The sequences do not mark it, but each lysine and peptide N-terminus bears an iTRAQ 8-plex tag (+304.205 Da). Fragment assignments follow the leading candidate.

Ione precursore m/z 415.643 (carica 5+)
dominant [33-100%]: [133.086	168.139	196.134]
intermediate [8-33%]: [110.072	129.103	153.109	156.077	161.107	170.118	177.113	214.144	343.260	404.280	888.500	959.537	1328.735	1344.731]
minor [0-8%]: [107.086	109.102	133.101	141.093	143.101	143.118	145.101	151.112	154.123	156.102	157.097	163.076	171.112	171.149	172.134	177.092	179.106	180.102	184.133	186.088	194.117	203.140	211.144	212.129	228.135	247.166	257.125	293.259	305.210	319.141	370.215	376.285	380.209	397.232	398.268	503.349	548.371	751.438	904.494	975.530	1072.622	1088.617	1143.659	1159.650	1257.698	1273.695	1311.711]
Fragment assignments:
  404.280 b1
  156.077 y1
  1344.731 y9
  110.072 immonium H
  305.210 cleaved tag
  975.530 y5
  319.141 y2
  904.494 y4
  1273.695 y8
  1159.650 y7
  503.349 b2
  1088.617 y6
  751.438 y3
  376.285 a1
Potential peptides: {"VVAGVANALAH(+15.99)KYH": "very low"}
Precursor neutral mass: 2073.179 Da

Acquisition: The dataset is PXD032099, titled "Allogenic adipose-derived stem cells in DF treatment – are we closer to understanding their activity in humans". Origin (species): Homo sapiens. Wound scrapings lysed, sonicated, methanol/chloroform precipitated, LysC/trypsin digested, iTRAQ 8-plex labelled in three sets, high-pH prefractionated, nanoUPLC reversed-phase LC-MS/MS on Q Exactive Orbitrap (HCD); MaxQuant search. Sample conditions: material: wound scraping; clinical group: neuropathic diabetic foot ulcer. The digesting enzyme was trypsin. The instrument used was Q Exactive. The peak lists were processed by MaxQuant, which moves fragments of known charge to their 1+ m/z.